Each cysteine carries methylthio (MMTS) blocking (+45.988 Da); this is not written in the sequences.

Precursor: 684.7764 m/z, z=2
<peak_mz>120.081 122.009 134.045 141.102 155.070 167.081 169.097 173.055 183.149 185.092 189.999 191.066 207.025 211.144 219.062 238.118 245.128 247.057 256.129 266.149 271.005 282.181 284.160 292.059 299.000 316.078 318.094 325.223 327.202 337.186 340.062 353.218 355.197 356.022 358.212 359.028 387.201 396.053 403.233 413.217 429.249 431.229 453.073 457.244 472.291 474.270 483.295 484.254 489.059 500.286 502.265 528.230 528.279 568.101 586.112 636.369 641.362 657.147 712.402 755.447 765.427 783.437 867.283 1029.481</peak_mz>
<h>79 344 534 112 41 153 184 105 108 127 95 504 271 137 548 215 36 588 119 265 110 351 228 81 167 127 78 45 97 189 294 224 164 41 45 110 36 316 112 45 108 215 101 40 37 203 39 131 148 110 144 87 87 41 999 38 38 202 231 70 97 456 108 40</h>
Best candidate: APSVFPLAPCCGD
Confidence: secure, 99%
Modified residues: only the fixed ones; Mass error: +0.0 ppm; Intensity explained: 86%; Cleavages seen: 10 of 12; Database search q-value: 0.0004; Measured neutral mass: 1367.538 Da
Fragment ions:
- imm F, 120.081
- y1, 134.045
- a2, 141.102
- internal PS-18, 167.081
- b2, 169.097
- y2-18, 173.055
- internal PL-28, 183.149
- internal PS, 185.092
- y2, 191.066
- internal CG, 207.025
- internal PL, 211.144
- internal PC-28, 219.062
- b3-18, 238.118
- internal FP, 245.128
- internal PC, 247.057
- b3, 256.129
- internal PSV-18, 266.149
- internal CC-28, 271.005
- internal PLA, 282.181
- internal PSV, 284.160
- internal CC, 299.000
- internal APC, 318.094
- a4, 327.202
- b4-18, 337.186
- y3, 340.062
- b4, 355.197
- internal CCG, 356.022
- internal FPL, 358.212
- internal PCC, 396.053
- internal FPLA, 429.249
- internal PSVF, 431.229
- internal PCCG, 453.073
- a5, 474.270
- b5-18, 484.254
- y4, 489.059
- b5, 502.265
- internal PLAPC, 528.230
- internal PSVFP, 528.279
- y5-18, 568.101
- y5, 586.112
- internal PSVFPL, 641.362
- y6, 657.147
- b7, 712.402
- a8, 755.447
- b8-18, 765.427
- b8, 783.437
- y8, 867.283
- b10, 1029.481

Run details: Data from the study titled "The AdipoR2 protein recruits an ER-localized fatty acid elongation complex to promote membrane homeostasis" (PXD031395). Organisms in this study: Caenorhabditis elegans and Homo sapiens. Experimental condition: strain: HEK293; material: cells; genotype: HA::AdipoR2 stable expression; extract: anti-HA immunoprecipitate; method: Q Exactive HF, HCD. Digestion was done with trypsin. Dissociation method: HCD.